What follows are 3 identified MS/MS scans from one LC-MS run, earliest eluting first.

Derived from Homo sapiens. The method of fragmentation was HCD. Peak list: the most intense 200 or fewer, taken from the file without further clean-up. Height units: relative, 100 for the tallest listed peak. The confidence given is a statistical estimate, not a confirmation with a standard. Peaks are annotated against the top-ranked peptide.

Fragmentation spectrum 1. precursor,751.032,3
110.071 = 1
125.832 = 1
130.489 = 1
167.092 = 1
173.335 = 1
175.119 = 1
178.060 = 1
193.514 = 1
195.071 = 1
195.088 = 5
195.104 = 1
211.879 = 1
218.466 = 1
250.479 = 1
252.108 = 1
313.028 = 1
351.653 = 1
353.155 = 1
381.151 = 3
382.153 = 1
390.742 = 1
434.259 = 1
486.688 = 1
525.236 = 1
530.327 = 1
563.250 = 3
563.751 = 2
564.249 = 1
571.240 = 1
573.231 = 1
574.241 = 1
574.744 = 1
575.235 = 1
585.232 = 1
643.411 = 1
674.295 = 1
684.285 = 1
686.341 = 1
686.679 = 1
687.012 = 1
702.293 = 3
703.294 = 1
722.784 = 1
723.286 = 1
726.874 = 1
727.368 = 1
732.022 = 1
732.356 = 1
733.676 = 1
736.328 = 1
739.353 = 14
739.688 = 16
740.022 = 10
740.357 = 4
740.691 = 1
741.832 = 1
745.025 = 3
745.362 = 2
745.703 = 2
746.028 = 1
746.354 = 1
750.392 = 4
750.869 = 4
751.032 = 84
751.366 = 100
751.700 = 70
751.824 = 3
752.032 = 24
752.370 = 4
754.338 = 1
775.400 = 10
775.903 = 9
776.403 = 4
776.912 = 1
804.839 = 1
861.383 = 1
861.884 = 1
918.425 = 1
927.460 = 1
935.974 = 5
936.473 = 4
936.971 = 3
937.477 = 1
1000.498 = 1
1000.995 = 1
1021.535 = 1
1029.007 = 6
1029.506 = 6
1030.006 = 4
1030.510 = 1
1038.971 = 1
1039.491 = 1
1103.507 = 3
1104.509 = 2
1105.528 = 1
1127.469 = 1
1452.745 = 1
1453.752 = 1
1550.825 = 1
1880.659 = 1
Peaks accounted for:
175.119: y1
530.327: y4
643.411: y5
390.742: y6 2+
434.259: y7 2+
1452.745: y14
726.874: y14 2+
775.400: y15 2+
935.974: y18 2+
1000.498: y19 2+
1029.007: y20 2+
686.341: y20 3+
732.022: y21 3+
195.088: b2
252.108: b3
381.151: b4
702.293: b7
351.653: b7 2+
804.839: b17 2+
861.383: b18 2+
927.460: y18-NH3 2+
684.285: b7-H2O
167.092: a2
353.155: a4
674.295: a7
745.025: precursor-H2O 3+
751.032: precursor 3+
110.071: imm. H
382.153: b4 isotope
686.679: y20 3+ isotope
687.012: y20 3+ 2nd isotope
703.294: b7 isotope
745.362: precursor-H2O 3+ isotope
745.703: precursor-H2O 3+ 2nd isotope
751.366: precursor 3+ isotope
751.700: precursor 3+ 2nd isotope
752.032: precursor 3+ 3rd isotope
775.903: y15 2+ isotope
776.403: y15 2+ 2nd isotope
861.884: b18 2+ isotope
936.473: y18 2+ isotope
936.971: y18 2+ 2nd isotope
937.477: y18 2+ 3rd isotope
1029.506: y20 2+ isotope
1030.006: y20 2+ 2nd isotope
1030.510: y20 2+ 3rd isotope
1453.752: y14 isotope
Best hit: GHGEPSHPPGGSGTESHILLER (highly likely, 90%)
Chemical formula: C95H147N31O33

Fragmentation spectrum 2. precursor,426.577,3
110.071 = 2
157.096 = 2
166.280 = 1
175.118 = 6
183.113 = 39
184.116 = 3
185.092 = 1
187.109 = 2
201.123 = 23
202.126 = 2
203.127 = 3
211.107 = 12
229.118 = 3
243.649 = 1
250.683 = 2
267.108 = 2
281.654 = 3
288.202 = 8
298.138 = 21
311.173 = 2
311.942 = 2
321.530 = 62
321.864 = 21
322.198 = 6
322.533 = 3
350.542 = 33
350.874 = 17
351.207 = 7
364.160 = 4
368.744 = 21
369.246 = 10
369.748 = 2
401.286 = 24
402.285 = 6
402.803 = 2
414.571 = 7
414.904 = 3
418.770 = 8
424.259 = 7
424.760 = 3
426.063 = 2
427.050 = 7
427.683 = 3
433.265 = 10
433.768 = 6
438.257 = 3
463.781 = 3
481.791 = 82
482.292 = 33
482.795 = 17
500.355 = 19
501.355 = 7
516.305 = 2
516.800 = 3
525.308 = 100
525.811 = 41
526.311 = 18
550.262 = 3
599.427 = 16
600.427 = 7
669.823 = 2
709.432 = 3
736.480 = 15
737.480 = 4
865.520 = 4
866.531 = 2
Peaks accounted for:
175.118: y1
288.202: y2
401.286: y3
500.355: y4
250.683: y4 2+
599.427: y5
736.480: y6
368.744: y6 2+
865.520: y7
433.265: y7 2+
481.791: y8 2+
321.530: y8 3+
525.308: y9 2+
350.542: y9 3+
229.118: b2
424.259: y7-H2O 2+
516.305: y9-H2O 2+
211.107: b2-H2O
298.138: b3-H2O
201.123: a2
157.096: int. SP-CO
185.092: int. SP
187.109: int. VS
267.108: int. EH
364.160: int. PEH
110.071: imm. H
202.126: a2 isotope
321.864: y8 3+ isotope
322.198: y8 3+ 2nd isotope
322.533: y8 3+ 3rd isotope
350.874: y9 3+ isotope
351.207: y9 3+ 2nd isotope
369.246: y6 2+ isotope
369.748: y6 2+ 2nd isotope
402.285: y3 isotope
424.760: y7-H2O 2+ isotope
433.768: y7 2+ isotope
482.292: y8 2+ isotope
482.795: y8 2+ 2nd isotope
501.355: y4 isotope
525.811: y9 2+ isotope
526.311: y9 2+ 2nd isotope
600.427: y5 isotope
737.480: y6 isotope
866.531: y7 isotope
Best hit: EVSPEHVVLLR (almost certain, 99%)
Chemical formula: C57H96N16O17

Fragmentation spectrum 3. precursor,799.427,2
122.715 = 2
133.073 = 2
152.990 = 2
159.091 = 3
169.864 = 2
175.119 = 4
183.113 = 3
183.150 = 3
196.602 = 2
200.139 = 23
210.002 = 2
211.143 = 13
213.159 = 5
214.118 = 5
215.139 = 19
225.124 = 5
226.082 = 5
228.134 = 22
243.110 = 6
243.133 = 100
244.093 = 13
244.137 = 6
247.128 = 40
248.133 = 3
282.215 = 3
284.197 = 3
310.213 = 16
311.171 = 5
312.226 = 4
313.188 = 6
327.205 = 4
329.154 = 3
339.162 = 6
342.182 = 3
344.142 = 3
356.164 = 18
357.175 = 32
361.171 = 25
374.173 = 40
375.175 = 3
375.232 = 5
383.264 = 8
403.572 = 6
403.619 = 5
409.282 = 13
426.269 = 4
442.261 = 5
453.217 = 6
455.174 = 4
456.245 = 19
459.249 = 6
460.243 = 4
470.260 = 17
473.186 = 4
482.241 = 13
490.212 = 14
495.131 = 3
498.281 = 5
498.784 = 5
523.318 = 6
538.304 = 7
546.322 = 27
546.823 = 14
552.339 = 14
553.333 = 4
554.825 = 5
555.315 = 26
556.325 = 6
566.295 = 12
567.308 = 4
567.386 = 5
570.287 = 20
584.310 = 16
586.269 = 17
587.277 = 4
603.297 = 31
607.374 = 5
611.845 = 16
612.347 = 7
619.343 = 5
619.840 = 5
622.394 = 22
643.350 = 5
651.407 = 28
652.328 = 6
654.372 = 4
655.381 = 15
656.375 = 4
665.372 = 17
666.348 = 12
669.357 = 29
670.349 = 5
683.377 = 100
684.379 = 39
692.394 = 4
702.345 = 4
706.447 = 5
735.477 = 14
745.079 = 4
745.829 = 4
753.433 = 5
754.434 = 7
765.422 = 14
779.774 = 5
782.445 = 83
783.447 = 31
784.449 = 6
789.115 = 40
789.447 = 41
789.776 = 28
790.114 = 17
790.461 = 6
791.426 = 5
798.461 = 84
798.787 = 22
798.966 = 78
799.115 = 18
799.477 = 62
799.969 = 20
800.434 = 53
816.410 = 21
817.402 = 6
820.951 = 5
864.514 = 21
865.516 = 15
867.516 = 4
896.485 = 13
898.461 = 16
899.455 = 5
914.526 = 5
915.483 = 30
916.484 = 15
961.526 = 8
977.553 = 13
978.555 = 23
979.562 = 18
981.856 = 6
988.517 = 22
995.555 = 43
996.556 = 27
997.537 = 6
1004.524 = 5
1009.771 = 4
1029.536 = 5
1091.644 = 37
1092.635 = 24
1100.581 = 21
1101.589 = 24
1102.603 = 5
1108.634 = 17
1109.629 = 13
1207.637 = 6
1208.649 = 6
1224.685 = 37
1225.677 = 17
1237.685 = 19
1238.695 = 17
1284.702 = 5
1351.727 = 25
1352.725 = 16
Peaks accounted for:
247.128: y2
361.171: y3
490.212: y4
603.297: y5
816.410: y7
915.483: y8
1224.685: y11
243.133: b2
374.173: b3
584.310: b5
683.377: b6
782.445: b7
896.485: b8
995.555: b9
1108.634: b10
1237.685: b11
1351.727: b12
344.142: y3-NH3
473.186: y4-NH3
586.269: y5-NH3
225.124: b2-H2O
356.164: b3-H2O
453.217: b4-H2O
566.295: b5-H2O
665.372: b6-H2O
977.553: b9-H2O
215.139: a2
655.381: a6
183.150: int. PL-CO
200.139: int. NL-CO
211.143: int. PL
213.159: int. LV
214.118: int. VN
226.082: int. EN-H2O
228.134: int. NL
244.093: int. EN
310.213: int. PLV
312.226: int. LVV
313.188: int. VVN
342.182: int. LMP
357.175: int. LEN
409.282: int. PLVV
426.269: int. LVVN
456.245: int. NVLE
470.260: int. LENL
523.318: int. PLVVN
622.394: int. PLVVNV
244.137: b2 isotope
248.133: y2 isotope
375.175: b3 isotope
587.277: y5-NH3 isotope
684.379: b6 isotope
783.447: b7 isotope
784.449: b7 2nd isotope
916.484: y8 isotope
996.556: b9 isotope
1109.629: b10 isotope
1238.695: b11 isotope
1352.725: b12 isotope
Best hit: ELMPLVVNVLENLD (almost certain, 99%)
Chemical formula: C71H120N16O23S